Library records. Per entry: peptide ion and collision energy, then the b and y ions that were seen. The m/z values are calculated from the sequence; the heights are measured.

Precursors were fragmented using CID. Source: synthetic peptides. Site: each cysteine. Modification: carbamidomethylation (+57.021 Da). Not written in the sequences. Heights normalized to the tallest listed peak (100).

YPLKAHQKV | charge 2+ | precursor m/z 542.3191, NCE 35
BEGIN PEAKS
• m/z 246.181 (I=8) = y2
• m/z 261.123 (I=9) = b2
• m/z 287.173 (I=1) = b5^2
• m/z 355.703 (I=1) = b6^2
• m/z 355.719 (I=1) = y6^2
• m/z 374.207 (I=10) = b3
• m/z 374.240 (I=10) = y3
• m/z 412.261 (I=8) = y7^2
• m/z 419.732 (I=9) = b7^2
• m/z 460.787 (I=54) = y8^2
• m/z 483.780 (I=100) = b8^2
• m/z 502.302 (I=7) = b4
• m/z 511.299 (I=11) = y4
• m/z 573.340 (I=5) = b5
• m/z 582.336 (I=15) = y5
• m/z 710.398 (I=32) = b6
• m/z 710.431 (I=32) = y6
• m/z 823.515 (I=15) = y7
• m/z 838.457 (I=19) = b7
• m/z 920.568 (I=2) = y8
END PEAKS

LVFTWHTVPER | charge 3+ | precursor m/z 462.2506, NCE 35
BEGIN PEAKS
• m/z 175.119 (I=1) = y1
• m/z 201.111 (I=1) = y3^2
• m/z 213.160 (I=10) = b2
• m/z 304.162 (I=1) = y2
• m/z 360.228 (I=1) = b3
• m/z 369.698 (I=1) = y6^2
• m/z 392.711 (I=1) = b6^2
• m/z 401.214 (I=3) = y3
• m/z 443.235 (I=1) = b7^2
• m/z 492.769 (I=1) = b8^2
• m/z 500.283 (I=1) = y4
• m/z 513.262 (I=4) = y8^2
• m/z 586.796 (I=100) = y9^2
• m/z 601.330 (I=1) = y5
• m/z 605.816 (I=1) = b10^2
• m/z 636.330 (I=4) = y10^2
• m/z 647.355 (I=1) = b5
• m/z 738.389 (I=1) = y6
• m/z 784.414 (I=1) = b6
• m/z 885.462 (I=1) = b7
• m/z 924.469 (I=1) = y7
• m/z 984.530 (I=1) = b8
END PEAKS

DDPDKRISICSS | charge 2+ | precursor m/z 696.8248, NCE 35
BEGIN PEAKS
• m/z 231.061 (I=1) = b2
• m/z 328.114 (I=1) = b3
• m/z 353.113 (I=4) = y3
• m/z 364.172 (I=1) = b6^2
• m/z 411.711 (I=1) = y7^2
• m/z 443.141 (I=1) = b4
• m/z 464.230 (I=1) = b8^2
• m/z 466.197 (I=2) = y4
• m/z 475.758 (I=24) = y8^2
• m/z 520.772 (I=2) = b9^2
• m/z 533.271 (I=1) = y9^2
• m/z 553.229 (I=1) = y5
• m/z 571.236 (I=1) = b5
• m/z 581.798 (I=100) = y10^2
• m/z 600.788 (I=3) = b10^2
• m/z 639.311 (I=20) = y11^2
• m/z 644.304 (I=3) = b11^2
• m/z 666.313 (I=2) = y6
• m/z 727.337 (I=1) = b6
• m/z 822.414 (I=4) = y7
• m/z 840.421 (I=2) = b7
• m/z 927.453 (I=2) = b8
• m/z 950.509 (I=8) = y8
• m/z 1040.537 (I=5) = b9
• m/z 1065.536 (I=1) = y9
• m/z 1162.589 (I=1) = y10
• m/z 1200.568 (I=1) = b10
• m/z 1277.615 (I=1) = y11
• m/z 1287.600 (I=1) = b11
END PEAKS